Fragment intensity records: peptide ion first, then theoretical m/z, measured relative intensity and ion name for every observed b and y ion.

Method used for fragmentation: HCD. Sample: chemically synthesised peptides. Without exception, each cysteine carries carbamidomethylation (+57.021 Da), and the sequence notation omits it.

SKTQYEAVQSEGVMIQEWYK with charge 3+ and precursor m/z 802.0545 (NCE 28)
147.113 20 <y(1)>
216.134 14 <b(2)>
310.176 19 <y(2)>
404.695 5 <b(7)^2+>
454.230 4 <b(8)^2+>
496.255 14 <y(3)>
499.244 5 <y(7)^2+>
608.304 7 <b(5)>
625.298 26 <y(4)>
626.296 12 <b(11)^2+>
654.807 12 <b(12)^2+>
685.326 13 <y(11)^2+>
704.341 7 <b(13)^2+>
737.346 18 <b(6)>
753.357 56 <y(5)>
808.384 36 <b(7)>
866.441 65 <y(6)>
890.433 4 <b(16)^2+>
907.452 39 <b(8)>
997.481 100 <y(7)>
1035.510 15 <b(9)>
1096.550 50 <y(8)>
1122.543 6 <b(10)>
1153.571 41 <y(9)>
1251.585 5 <b(11)>
1308.607 14 <b(12)>
1369.646 20 <y(11)>
1407.675 6 <b(13)>

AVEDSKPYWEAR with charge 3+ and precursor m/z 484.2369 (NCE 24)
171.113 20 <b(2)>
175.119 1 <y(1)>
246.156 5 <y(2)>
281.143 1 <y(4)^2+>
300.155 1 <b(3)>
375.199 3 <y(3)>
411.201 2 <y(6)^2+>
415.182 1 <b(4)>
475.248 2 <y(7)^2+>
518.764 14 <y(8)^2+>
561.278 2 <y(4)>
576.278 17 <y(9)^2+>
640.799 100 <y(10)^2+>
690.333 4 <y(11)^2+>
724.341 1 <y(5)>
821.394 28 <y(6)>
890.425 1 <b(8)>
949.489 1 <y(7)>
1036.521 1 <y(8)>

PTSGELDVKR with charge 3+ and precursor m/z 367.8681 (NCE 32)
175.119 62 <y(1)>
199.108 19 <b(2)>
201.645 61 <y(3)^2+>
259.158 8 <y(4)^2+>
286.140 4 <b(3)>
303.214 75 <y(2)>
315.700 18 <y(5)^2+>
343.161 9 <b(4)>
380.222 5 <y(6)^2+>
402.282 75 <y(3)>
408.732 21 <y(7)^2+>
452.248 31 <y(8)^2+>
472.204 23 <b(5)>
502.772 6 <y(9)^2+>
517.309 100 <y(4)>
585.288 1 <b(6)>
630.393 65 <y(5)>
700.315 4 <b(7)>
759.436 18 <y(6)>
816.457 59 <y(7)>
903.489 19 <y(8)>

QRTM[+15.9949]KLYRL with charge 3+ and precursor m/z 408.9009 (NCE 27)
132.102 2 <y(1)>
193.611 1 <b(3)^2+>
267.129 2 <b(4)^2+>
282.679 8 <y(4)^2+>
285.167 6 <b(2)>
288.203 5 <y(2)>
331.176 4 <b(5)^2+>
386.215 6 <b(3)>
387.718 10 <b(6)^2+>
451.266 100 <y(3)>
469.250 7 <b(7)^2+>
470.768 5 <y(7)^2+>
533.250 12 <b(4)>
548.818 8 <y(8)^2+>
564.350 79 <y(4)>
661.345 10 <b(5)>
692.445 13 <y(5)>

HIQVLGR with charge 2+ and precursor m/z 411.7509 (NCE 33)
175.119 12 <y(1)>
232.140 5 <y(2)>
251.150 32 <b(2)>
345.224 7 <y(3)>
379.209 3 <b(3)>
444.293 17 <y(4)>
478.277 4 <b(4)>
572.352 100 <y(5)>
591.361 1 <b(5)>
685.436 65 <y(6)>

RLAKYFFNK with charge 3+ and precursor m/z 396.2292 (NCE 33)
147.113 28 <y(1)>
261.156 67 <y(2)>
270.192 24 <b(2)>
316.698 24 <b(5)^2+>
341.230 61 <b(3)>
390.232 8 <b(6)^2+>
408.224 48 <y(3)>
423.729 2 <y(6)^2+>
463.766 1 <b(7)^2+>
469.325 100 <b(4)>
520.787 2 <b(8)^2+>
555.293 43 <y(4)>
632.388 12 <b(5)>
718.356 12 <y(5)>
779.456 7 <b(6)>

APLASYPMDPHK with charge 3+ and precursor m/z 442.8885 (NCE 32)
147.113 38 <y(1)>
169.097 24 <b(2)>
191.116 48 <y(3)^2+>
282.181 25 <b(3)>
284.172 57 <y(2)>
353.218 4 <b(4)>
362.676 29 <y(6)^2+>
381.224 100 <y(3)>
440.250 11 <b(5)>
444.208 5 <y(7)^2+>
496.251 13 <y(4)>
603.314 3 <b(6)>
627.292 17 <y(5)>
724.345 54 <y(6)>
974.440 5 <y(8)>
1045.477 5 <y(9)>

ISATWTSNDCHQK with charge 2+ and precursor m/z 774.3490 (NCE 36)
147.113 20 <y(1)>
201.123 30 <b(2)>
275.171 9 <y(2)>
412.230 22 <y(3)>
572.261 40 <y(4)>
801.331 9 <y(6)>
888.363 60 <y(7)>
989.411 100 <y(8)>
1175.490 38 <y(9)>
1276.537 9 <y(10)>

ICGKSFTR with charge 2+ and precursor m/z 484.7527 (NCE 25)
175.119 16 <y(1)>
274.122 31 <b(2)>
348.195 6 <y(6)^2+>
428.211 100 <y(7)^2+>
510.267 19 <y(4)>
638.362 7 <y(5)>
695.383 79 <y(6)>
855.414 18 <y(7)>

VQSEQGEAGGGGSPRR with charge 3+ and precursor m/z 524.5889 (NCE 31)
175.119 1 <y(1)>
228.134 14 <b(2)>
315.166 2 <b(3)>
372.199 2 <y(8)^2+>
407.718 4 <y(9)^2+>
472.239 2 <y(10)^2+>
500.750 15 <y(11)^2+>
564.779 12 <y(12)^2+>
629.289 10 <b(6)>
629.300 10 <y(13)^2+>
672.816 100 <y(14)^2+>
736.845 8 <y(15)^2+>
743.391 1 <y(8)>

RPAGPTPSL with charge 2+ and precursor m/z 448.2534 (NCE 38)
132.102 18 <y(1)>
191.614 1 <b(4)^2+>
219.134 24 <y(2)>
240.140 2 <b(5)^2+>
254.161 7 <b(2)>
290.664 4 <b(6)^2+>
316.187 59 <y(3)>
325.198 8 <b(3)>
339.190 1 <b(7)^2+>
382.220 45 <b(4)>
382.706 1 <b(8)^2+>
417.234 1 <y(4)>
479.272 6 <b(5)>
580.320 100 <b(6)>
677.373 1 <b(7)>
764.405 8 <b(8)>